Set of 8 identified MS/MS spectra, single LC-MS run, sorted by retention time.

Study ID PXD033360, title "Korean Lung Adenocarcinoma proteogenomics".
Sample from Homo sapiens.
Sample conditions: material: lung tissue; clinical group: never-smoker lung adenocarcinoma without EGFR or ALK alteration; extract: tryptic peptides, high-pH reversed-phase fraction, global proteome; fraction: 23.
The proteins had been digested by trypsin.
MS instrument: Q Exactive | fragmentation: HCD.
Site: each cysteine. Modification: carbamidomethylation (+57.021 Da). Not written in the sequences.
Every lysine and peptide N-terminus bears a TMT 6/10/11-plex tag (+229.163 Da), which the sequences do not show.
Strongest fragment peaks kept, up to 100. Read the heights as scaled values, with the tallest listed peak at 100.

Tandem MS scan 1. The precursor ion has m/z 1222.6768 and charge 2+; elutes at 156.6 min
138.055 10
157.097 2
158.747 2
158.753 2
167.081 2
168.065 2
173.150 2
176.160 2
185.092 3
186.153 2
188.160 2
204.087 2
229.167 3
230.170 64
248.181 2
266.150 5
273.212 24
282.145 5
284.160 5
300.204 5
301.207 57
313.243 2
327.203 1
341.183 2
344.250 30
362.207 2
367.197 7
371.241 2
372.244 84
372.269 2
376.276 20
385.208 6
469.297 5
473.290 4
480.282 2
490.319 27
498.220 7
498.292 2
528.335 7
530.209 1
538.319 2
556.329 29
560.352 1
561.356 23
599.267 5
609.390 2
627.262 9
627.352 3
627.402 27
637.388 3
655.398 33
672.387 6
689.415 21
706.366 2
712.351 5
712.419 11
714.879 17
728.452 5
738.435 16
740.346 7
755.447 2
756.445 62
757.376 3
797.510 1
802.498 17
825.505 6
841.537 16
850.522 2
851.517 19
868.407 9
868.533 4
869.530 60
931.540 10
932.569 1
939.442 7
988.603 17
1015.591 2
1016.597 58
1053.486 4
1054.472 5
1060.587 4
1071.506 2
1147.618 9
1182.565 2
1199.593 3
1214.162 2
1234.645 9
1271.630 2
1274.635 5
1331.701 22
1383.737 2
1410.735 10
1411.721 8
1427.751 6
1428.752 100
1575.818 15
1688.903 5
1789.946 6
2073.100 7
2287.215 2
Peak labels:
- y11, 1428.752
- b2, 372.244
- whole tag, 230.170
- b6, 756.445
- b7, 869.530
- b8, 1016.597
- b1, 301.207
- b5, 655.398
- a2, 344.250
- b4, 556.329
- y2, 490.319
- a5, 627.402
- a1, 273.212
- y3, 561.356
- y10, 1331.701
- y4, 689.415
- y1, 376.276
- b7-H2O, 851.517
- y11 2+, 714.879
- a8, 988.603
- y5, 802.498
- b6-H2O, 738.435
- a7, 841.537
- y12, 1575.818
- y6, 931.540
- y11-H2O, 1410.735
- y8, 1147.618
- internal PPSSEE, 627.262
- y9, 1234.645
- y11-NH3, 1411.721
- internal PPSSE, 498.220
- a4, 528.335
- y17, 2073.100
- internal PSVT, 385.208
- y14, 1789.946
- y4-NH3, 672.387
- b3, 469.297
- y13, 1688.903
- a6, 728.452
- internal PPS, 282.145
- internal PSV-H2O, 266.150
- internal PSV, 284.160
- y2-NH3, 473.290
- y7, 1060.587
- internal PS, 185.092
- b5-H2O, 637.388
- internal PSVTL, 498.292
- b4-H2O, 538.319
- y11-NH3 2+, 706.366
- internal PS-H2O, 167.081
- parent-NH3 2+, 1214.162
- internal PS-CO, 157.097
- internal TLF, 362.207
- internal PSSEE, 530.209
Assignment: AAPSVTLFPPSSEELQANK
Chance of being right: 99%

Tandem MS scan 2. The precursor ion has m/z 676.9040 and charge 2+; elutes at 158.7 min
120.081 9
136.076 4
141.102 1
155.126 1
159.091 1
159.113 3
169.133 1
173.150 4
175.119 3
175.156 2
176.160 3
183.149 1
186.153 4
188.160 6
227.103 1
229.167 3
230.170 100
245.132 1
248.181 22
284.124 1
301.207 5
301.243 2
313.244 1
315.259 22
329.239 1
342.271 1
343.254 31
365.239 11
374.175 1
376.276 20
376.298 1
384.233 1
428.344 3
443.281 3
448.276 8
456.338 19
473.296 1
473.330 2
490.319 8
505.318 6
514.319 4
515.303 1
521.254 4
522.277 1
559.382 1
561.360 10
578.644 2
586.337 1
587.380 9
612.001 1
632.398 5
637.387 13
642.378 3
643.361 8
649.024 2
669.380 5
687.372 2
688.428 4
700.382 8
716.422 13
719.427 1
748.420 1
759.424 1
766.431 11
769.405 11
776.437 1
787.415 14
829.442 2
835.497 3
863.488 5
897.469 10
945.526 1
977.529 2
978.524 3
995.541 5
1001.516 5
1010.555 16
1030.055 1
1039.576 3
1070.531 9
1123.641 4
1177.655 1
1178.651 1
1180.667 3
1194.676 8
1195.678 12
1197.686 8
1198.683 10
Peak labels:
- whole tag, 230.170
- b1, 343.254
- a1, 315.259
- y1, 376.276
- b2, 456.338
- y6, 1010.555
- b4, 716.422
- y3, 637.387
- y4, 766.431
- y5, 897.469
- b3, 587.380
- immonium F, 120.081
- y2, 490.319
- b5, 863.488
- a4, 688.428
- a5, 835.497
- a2, 428.344
- b6, 977.529
- internal LME, 374.175
- a3, 559.382
- y2-NH3, 473.296
- y4-H2O, 748.420
Assignment: ILMEFNK
Chance of being right: 99%

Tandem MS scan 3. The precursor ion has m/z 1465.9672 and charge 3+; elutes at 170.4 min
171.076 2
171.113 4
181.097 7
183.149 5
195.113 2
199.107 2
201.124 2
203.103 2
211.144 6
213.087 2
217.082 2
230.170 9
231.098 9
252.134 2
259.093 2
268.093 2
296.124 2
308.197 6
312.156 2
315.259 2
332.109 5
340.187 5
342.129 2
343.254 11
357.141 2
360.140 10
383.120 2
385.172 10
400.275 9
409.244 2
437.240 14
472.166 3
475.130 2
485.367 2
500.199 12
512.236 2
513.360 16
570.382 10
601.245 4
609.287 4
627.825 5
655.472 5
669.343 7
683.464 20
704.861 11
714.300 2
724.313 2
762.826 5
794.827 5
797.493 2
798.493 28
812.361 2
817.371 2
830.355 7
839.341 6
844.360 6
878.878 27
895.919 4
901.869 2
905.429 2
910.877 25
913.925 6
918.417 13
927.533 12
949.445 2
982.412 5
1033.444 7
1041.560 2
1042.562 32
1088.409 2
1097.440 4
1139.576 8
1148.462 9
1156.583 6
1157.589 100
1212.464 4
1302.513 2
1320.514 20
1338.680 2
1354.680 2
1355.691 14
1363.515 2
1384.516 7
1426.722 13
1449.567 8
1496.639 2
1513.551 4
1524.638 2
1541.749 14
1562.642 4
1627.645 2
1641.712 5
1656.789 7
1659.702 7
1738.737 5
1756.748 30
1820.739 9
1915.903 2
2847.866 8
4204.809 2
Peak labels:
- b9, 1157.589
- b8, 1042.562
- y16-CH4SO, 1756.748
- b6, 798.493
- y16-CH4SO 2+, 878.878
- y16 2+, 910.877
- y12-CH4SO, 1320.514
- b5, 683.464
- b3, 513.360
- internal PPLE, 437.240
- b11, 1355.691
- b13, 1541.749
- b12, 1426.722
- y8-CH4SO, 918.417
- internal PTADD, 500.199
- b7, 927.533
- b1, 343.254
- b4, 570.382
- internal DPTA, 385.172
- internal TEE, 360.140
- y10-CH4SO, 1148.462
- y16, 1820.739
- whole tag, 230.170
- internal TE, 231.098
- b2, 400.275
- y13-CH4SO, 1449.567
- b9-H2O, 1139.576
- y15-CH4SO, 1659.702
- b14, 1656.789
- y12, 1384.516
- internal PT-H2O, 181.097
- y9-CH4SO, 1033.444
- internal PPL, 308.197
- internal PL, 211.144
- internal PL-CO, 183.149
- y8, 982.412
- internal DDT, 332.109
- internal PLE, 340.187
- a5, 655.472
- y10, 1212.464
- internal PPLEGD, 609.287
- y9, 1097.440
- y29-H2O 2+, 1562.642
- y13, 1513.551
- internal GL, 171.113
- internal PTADDT, 601.245
- y16-H2O 2+, 901.869
- internal VT, 201.124
- a1, 315.259
- internal TE-CO, 203.103
- internal TEE-H2O, 342.129
- b17, 1915.903
- y7-CH4SO, 817.371
- internal EE, 259.093
- internal PT, 199.107
- internal DT, 217.082
- internal DEDD, 475.130
- a3, 485.367
- internal PLEGD, 512.236
- internal PP, 195.113
- internal DP, 213.087
Assignment: LGLGIDEDDPTADDTSAAVTEEMPPLEGDDDTSRM[Oxidation]EEVD
Chance of being right: 90%

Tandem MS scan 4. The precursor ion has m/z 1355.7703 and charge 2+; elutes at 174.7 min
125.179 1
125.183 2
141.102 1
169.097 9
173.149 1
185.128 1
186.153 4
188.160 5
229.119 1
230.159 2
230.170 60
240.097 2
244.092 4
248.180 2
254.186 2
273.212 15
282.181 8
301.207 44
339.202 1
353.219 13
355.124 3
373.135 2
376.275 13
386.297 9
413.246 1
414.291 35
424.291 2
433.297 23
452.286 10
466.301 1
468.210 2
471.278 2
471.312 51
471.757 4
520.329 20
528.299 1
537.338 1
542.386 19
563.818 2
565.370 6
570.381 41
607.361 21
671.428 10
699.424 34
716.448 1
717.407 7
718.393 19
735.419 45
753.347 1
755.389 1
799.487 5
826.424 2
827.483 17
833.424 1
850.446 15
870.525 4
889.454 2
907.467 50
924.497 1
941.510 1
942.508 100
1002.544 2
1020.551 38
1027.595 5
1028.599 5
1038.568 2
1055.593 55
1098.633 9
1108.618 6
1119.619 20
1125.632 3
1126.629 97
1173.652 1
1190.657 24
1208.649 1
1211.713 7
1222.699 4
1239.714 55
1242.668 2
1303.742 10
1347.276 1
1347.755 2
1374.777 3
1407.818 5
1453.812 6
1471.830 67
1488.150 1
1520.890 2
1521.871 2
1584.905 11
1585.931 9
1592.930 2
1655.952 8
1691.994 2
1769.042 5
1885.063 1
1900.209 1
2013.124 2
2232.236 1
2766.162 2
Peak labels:
- b7, 942.508
- b9, 1126.629
- y13, 1471.830
- whole tag, 230.170
- b8, 1055.593
- b10, 1239.714
- b3, 471.312
- y7, 907.467
- y5, 735.419
- b1, 301.207
- b4, 570.381
- y8, 1020.551
- b2, 414.291
- b5, 699.424
- y10, 1190.657
- y2, 433.297
- y4, 607.361
- y3, 520.329
- y9, 1119.619
- a4, 542.386
- y5-NH3, 718.393
- b6, 827.483
- y6, 850.446
- a1, 273.212
- internal ALPA, 353.219
- y1, 376.275
- y14, 1584.905
- internal PAIAV, 452.286
- y11, 1303.742
- a5, 671.428
- a2, 386.297
- internal PA, 169.097
- a9, 1098.633
- internal ALP, 282.181
- y15, 1655.952
- y5-H2O, 717.407
- a10, 1211.713
- y13-H2O, 1453.812
- b9-H2O, 1108.618
- internal PAIAVI, 565.370
- a8 isotope, 1028.599
- y16, 1769.042
- a6, 799.487
- a8, 1027.595
- internal QD, 244.092
- internal EQD-H2O, 355.124
- y12, 1374.777
- b13, 1520.890
- internal EQD, 373.135
- y8-H2O, 1002.544
- b8-NH3, 1038.568
- y7-H2O, 889.454
- b7-H2O, 924.497
- internal VE, 229.119
- internal LA, 185.128
- internal PA-CO, 141.102
- y6-NH3, 833.424
Assignment: ALGVEQDLALPAIAVIGDQSSGK
Chance of being right: 99%

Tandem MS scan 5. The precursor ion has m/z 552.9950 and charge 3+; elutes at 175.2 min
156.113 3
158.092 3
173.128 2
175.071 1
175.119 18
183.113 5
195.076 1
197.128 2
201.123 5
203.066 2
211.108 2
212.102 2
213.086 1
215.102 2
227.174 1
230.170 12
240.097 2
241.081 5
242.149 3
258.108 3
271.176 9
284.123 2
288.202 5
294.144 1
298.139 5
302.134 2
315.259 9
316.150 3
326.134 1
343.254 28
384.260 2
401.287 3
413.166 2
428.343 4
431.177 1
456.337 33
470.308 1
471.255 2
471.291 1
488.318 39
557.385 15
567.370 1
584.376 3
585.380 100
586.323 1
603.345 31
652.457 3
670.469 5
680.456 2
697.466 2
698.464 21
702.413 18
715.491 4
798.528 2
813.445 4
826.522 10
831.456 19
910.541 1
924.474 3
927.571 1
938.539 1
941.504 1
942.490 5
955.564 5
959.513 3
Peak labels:
- b3, 585.380
- y4, 488.318
- b2, 456.337
- y5, 603.345
- b1, 343.254
- b4, 698.464
- y7, 831.456
- y6, 702.413
- y1, 175.119
- a3, 557.385
- whole tag, 230.170
- b5, 826.522
- a1, 315.259
- y2-NH3, 271.176
- y8-NH3, 942.490
- b6, 955.564
- a4, 670.469
- internal DSL-H2O, 298.139
- y2, 288.202
- internal SL, 201.123
- internal SL-H2O, 183.113
- y7-H2O, 813.445
- a2, 428.343
- y3, 401.287
- internal DSL, 316.150
- y1-NH3, 158.092
- y8, 959.513
- internal QE, 258.108
- internal LQ, 242.149
- a5, 798.528
- y8-H2O 2+, 471.255
- internal VDS, 302.134
- b4-H2O, 680.456
- internal DS, 203.066
- internal SL-CO, 173.128
- internal VD, 215.102
- internal QE-H2O, 240.097
- internal VDS-H2O, 284.123
- y3-NH3, 384.260
- y5-NH3, 586.323
- b6-NH3, 938.539
- y4-H2O, 470.308
- y8-H2O, 941.504
- a6, 927.571
- internal LL, 227.174
- internal EVDS, 431.177
- b3-H2O, 567.370
- internal DS-CO, 175.071
- y4-NH3, 471.291
Assignment: LLELQEVDSLLR
Chance of being right: 99%

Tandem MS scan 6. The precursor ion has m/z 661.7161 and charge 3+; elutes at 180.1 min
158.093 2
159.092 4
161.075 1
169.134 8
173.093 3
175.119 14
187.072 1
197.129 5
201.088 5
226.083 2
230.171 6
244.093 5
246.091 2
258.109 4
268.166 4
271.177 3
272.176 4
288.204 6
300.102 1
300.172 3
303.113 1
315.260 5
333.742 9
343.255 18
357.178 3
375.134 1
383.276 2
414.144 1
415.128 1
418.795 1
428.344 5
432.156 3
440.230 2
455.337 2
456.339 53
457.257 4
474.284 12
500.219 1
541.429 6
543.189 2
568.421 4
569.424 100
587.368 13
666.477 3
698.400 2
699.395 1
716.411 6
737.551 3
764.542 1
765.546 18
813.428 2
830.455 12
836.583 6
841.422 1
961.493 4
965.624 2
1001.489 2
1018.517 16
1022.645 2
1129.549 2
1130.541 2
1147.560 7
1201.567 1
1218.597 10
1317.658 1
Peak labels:
- b3, 569.424
- b2, 456.339
- b1, 343.255
- b5, 765.546
- y8, 1018.517
- y1, 175.119
- y4, 587.368
- y3, 474.284
- y6, 830.455
- y10, 1218.597
- internal PV-CO, 169.134
- y9, 1147.560
- a3, 541.429
- whole tag, 230.171
- b6, 836.583
- y5, 716.411
- y2, 288.204
- internal NE, 244.093
- internal AE, 201.088
- internal PV, 197.129
- a2, 428.344
- a1, 315.260
- immonium W, 159.092
- y3-NH3, 457.257
- y7, 961.493
- internal IW-CO, 272.176
- internal PVA, 268.166
- internal AEG, 258.109
- internal IW, 300.172
- y2-NH3, 271.177
- b4, 666.477
- a5, 737.551
- internal AE-CO, 173.093
- internal NEI, 357.178
- internal EGMN, 432.156
- y6-NH3, 813.428
- b8, 1022.645
- internal NE-H2O, 226.083
- y9-NH3, 1130.541
- y5-H2O, 698.400
- y1-NH3, 158.093
- y9-H2O, 1129.549
- internal MN, 246.091
- b7, 965.624
- y8-NH3, 1001.489
- internal MNE, 375.134
- y11, 1317.658
- y10-NH3, 1201.567
- internal GMN, 303.113
- internal EG, 187.072
Assignment: LLIPVAEGMNEIWLR
Chance of being right: 99%

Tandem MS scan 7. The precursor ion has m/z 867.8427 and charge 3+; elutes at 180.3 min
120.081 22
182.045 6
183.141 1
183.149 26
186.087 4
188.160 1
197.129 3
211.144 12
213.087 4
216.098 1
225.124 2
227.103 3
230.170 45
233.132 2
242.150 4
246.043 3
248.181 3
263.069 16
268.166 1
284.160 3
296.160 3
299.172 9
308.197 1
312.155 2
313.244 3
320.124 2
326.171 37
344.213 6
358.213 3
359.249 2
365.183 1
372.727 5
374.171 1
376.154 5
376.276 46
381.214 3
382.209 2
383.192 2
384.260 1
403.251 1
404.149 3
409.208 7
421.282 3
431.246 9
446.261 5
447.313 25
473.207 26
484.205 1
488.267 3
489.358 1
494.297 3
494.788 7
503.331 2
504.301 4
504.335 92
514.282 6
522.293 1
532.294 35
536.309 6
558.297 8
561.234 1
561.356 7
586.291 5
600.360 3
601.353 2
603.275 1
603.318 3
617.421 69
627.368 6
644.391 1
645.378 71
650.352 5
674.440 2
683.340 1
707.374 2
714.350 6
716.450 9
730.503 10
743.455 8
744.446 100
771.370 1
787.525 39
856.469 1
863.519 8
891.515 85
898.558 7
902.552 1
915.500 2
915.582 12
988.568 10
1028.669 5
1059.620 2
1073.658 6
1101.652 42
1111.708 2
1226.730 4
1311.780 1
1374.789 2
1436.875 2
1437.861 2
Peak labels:
- b5, 744.446
- y3, 504.335
- b6, 891.515
- b4, 645.378
- y4, 617.421
- y1, 376.276
- whole tag, 230.170
- b8, 1101.652
- y6, 787.525
- internal PID, 326.171
- b3, 532.294
- internal PL-CO, 183.149
- internal PIDM[Oxidation], 473.207
- y2, 447.313
- immonium F, 120.081
- internal DM[Oxidation], 263.069
- internal PL, 211.144
- y7, 915.582
- y5, 730.503
- b7, 988.568
- internal LQG, 299.172
- a5, 716.450
- b2, 431.246
- a6, 863.519
- y7-NH3, 898.558
- internal PIDM[Oxidation]LQ, 714.350
- a8, 1073.658
- b4-H2O, 627.368
- b1, 344.213
- internal PLPID, 536.309
- b3-H2O, 514.282
- y8, 1028.669
- internal PIDM[Oxidation]L, 586.291
- internal IDM[Oxidation], 376.154
- internal QG, 186.087
- a3, 504.301
- y10-CH4SO, 1226.730
- internal LQ, 242.150
- internal PLPI, 421.282
- internal FPL, 358.213
- y9-CH4SO, 1111.708
- y12-CH4SO, 1436.875
- y1-NH3, 359.249
- internal PLP, 308.197
- a2, 403.251
- b10, 1311.780
- internal PLPIDM[Oxidation], 683.340
Assignment: NSTIVFPLPIDM[Oxidation]LQGIIGAK
Chance of being right: 99%

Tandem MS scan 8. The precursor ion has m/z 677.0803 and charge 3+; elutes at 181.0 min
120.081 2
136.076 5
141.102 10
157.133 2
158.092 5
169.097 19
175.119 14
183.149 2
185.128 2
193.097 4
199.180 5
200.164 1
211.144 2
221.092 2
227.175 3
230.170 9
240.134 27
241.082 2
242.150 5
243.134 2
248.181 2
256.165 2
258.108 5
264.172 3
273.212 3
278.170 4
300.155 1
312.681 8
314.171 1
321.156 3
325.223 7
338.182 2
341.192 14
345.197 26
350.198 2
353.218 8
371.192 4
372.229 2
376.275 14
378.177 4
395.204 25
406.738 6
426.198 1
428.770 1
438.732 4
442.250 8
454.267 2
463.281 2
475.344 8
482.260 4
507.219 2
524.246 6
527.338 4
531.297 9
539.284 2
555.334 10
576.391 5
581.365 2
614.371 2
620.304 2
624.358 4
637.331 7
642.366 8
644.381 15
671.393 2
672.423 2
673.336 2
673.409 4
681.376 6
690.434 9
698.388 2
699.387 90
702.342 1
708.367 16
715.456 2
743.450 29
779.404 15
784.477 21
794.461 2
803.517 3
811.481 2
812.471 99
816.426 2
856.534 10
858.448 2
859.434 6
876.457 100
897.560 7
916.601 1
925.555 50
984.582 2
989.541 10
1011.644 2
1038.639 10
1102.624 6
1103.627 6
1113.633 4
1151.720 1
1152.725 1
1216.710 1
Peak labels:
- b5, 743.450
- b4, 644.381
- y1, 376.275
- b6, 856.534
- b3, 531.297
- y4, 690.434
- whole tag, 230.170
- y2, 475.344
- y3, 576.391
- b8, 1113.633
- y4-NH3, 673.409
- y5, 803.517
- a5, 715.456
- y4-H2O, 672.423
- y6, 916.601
Assignment: SVDLVIQELINTVK
Chance of being right: 90%
Another precursor seems to contribute: DPLSGLLLLPAALEGYR, charge 3, m/z 676.40; its peaks: y1 175.119, y2 338.182, y3 395.204, b2 442.250, y4 524.246, b3 555.334, y5 637.331, b4 642.366, b5 699.387, y6 708.367, y7 779.404, b6 812.471, y8 876.457, b7 925.555, y9 989.541, b8 1038.639, y10 1102.624, b9 1151.720